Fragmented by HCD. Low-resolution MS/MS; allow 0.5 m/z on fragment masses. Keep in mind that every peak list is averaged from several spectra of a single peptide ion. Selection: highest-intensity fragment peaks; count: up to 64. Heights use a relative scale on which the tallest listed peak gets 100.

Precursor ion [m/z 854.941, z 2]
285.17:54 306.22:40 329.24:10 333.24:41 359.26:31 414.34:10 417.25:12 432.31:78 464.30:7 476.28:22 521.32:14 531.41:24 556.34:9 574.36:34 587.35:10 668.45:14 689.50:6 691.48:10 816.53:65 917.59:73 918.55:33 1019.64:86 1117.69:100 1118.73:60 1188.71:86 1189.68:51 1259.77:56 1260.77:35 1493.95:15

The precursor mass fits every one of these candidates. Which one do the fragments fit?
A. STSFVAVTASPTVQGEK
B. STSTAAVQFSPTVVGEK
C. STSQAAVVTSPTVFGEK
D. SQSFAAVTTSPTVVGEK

The peptide is SQSFAAVTTSPTVVGEK (D). Counting the matched b and y ions gives 1 for A, 4 for B, 2 for C and 11 for D.

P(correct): 99%
Ion assignments:
* 333.24 = y3
* 432.31 = y4
* 531.41 = y5
* 816.53 = y8
* 917.59 = y9
* 1117.69 = y11
* 1188.71 = y12
* 1259.77 = y13
* 1493.95 = y15
* 521.32 = b5
* 691.48 = b7
* 414.34 = y4-H2O
* 285.17 = b3-H2O
* 574.36 = b6-H2O
* 918.55 = y9 13C
* 1118.73 = y11 13C
* 1189.68 = y12 13C
* 1260.77 = y13 13C